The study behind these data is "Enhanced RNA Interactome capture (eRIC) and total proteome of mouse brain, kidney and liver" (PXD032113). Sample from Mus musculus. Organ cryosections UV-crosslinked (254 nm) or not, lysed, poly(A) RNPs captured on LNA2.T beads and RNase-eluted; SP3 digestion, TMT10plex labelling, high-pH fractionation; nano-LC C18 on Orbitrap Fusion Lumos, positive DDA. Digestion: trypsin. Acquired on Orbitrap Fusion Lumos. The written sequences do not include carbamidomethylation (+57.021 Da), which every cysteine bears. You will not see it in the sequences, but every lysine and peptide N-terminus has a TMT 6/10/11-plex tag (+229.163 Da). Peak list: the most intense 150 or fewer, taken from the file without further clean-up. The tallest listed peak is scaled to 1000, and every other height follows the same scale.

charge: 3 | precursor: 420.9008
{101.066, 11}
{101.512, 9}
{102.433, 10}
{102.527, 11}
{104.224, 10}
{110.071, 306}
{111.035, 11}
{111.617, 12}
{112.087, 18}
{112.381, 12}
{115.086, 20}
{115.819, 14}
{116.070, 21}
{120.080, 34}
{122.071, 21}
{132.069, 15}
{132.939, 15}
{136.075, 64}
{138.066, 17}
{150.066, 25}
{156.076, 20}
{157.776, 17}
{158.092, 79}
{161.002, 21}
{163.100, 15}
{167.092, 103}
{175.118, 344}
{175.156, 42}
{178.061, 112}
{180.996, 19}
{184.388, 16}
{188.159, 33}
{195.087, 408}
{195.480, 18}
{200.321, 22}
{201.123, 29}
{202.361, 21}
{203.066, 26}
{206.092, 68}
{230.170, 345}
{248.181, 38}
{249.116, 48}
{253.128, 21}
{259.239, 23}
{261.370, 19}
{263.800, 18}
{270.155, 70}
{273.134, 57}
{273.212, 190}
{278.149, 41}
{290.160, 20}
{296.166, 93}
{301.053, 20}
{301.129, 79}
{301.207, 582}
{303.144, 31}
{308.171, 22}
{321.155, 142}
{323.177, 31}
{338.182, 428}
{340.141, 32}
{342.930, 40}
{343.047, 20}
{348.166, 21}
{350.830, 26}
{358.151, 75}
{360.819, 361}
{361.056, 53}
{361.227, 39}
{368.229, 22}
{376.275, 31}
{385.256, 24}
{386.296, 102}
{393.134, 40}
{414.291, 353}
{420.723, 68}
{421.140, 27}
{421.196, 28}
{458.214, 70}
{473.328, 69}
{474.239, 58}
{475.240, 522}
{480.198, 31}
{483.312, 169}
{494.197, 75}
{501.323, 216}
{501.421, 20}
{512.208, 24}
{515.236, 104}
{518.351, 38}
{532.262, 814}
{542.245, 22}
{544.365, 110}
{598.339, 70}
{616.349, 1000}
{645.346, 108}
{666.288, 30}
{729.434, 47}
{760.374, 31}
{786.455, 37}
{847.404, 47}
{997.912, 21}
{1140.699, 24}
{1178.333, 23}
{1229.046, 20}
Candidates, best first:
  ALSDLGHYR (99%)
Modified residues: only the fixed ones; Calculated monoisotopic mass: 1259.6825 Da; Share of listed intensity explained: 74%; Bonds covered: 8 of 8; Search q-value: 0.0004; Protein: C3H1-type domain-containing protein (Zc3h7a, Q3UBH9); Residues: 132-140; Species: Mus musculus; Observed mass: 1259.681 Da; Residues whose order the peaks leave open: none
Interpreted peaks: 175.118 y1 | 338.182 y2 | 475.240 y3 | 532.262 y4 | 645.346 y5 | 323.177 y5(2+) | 760.374 y6 | 847.404 y7 | 301.207 b1 | 414.291 b2 | 501.323 b3 | 616.349 b4 | 729.434 b5 | 786.455 b6 | 158.092 y1-NH3 | 321.155 y2-NH3 | 458.214 y3-NH3 | 515.236 y4-NH3 | 483.312 b3-H2O | 598.339 b4-H2O | 273.212 a1 | 386.296 a2 | 473.328 a3 | 167.092 int GH-CO | 195.087 int GH | 201.123 int LS | 203.066 int SD | 273.134 int HY-CO | 301.129 int HY | 308.171 int LGH | 358.151 int GHY | 110.071 imm H | 112.087 imm R-NH3 | 136.075 imm Y | 230.170 whole tag